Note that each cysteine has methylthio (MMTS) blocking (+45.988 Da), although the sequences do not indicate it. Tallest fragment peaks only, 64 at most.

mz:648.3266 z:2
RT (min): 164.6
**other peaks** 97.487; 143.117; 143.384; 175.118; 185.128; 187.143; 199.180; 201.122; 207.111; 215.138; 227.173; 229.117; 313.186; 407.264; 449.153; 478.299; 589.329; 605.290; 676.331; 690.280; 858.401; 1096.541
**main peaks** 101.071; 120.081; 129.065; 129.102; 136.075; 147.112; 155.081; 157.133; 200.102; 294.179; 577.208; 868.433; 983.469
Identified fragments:
* 147.112 = y1 +K
* 294.179 = y2 +F
* 407.264 = y3 +L
* 478.299 = y4 +A
* 868.433 = y7 +CLQ
* 983.469 = y8 +D
* 1096.541 = y9 +L
* 129.065 = b2 +GA
* 200.102 = b3 +A
* 313.186 = b4 +L
* 577.208 = b6 +DC
* 129.102 = y1-H2O
* 589.329 = y5-NH3
* 101.071 = a2
* 157.133 = internal AL-CO
* 185.128 = internal AL
* 201.122 = internal LD-CO
* 229.117 = internal LD
* 449.153 = internal ALDC
* 120.081 = imm F
Rank 1: GAALDCLQALFK (0.99)
Mods: only the fixed ones | Elemental formula: C57H94N14O16S2 | Cleavages seen: 9 of 11 | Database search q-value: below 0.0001 | Protein's organism: Saccharomyces cerevisiae | Neutral mass: 1294.639 Da | Order not shown by the fragments: G1-A2, L7-Q8

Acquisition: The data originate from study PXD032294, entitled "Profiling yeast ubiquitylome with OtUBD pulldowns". The sample comes from Saccharomyces cerevisiae. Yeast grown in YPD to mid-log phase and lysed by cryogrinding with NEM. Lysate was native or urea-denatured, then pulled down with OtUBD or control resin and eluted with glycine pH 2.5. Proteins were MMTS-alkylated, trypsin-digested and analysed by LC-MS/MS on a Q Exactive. The protease here was trypsin. Measurements were performed with Q Exactive as the instrument.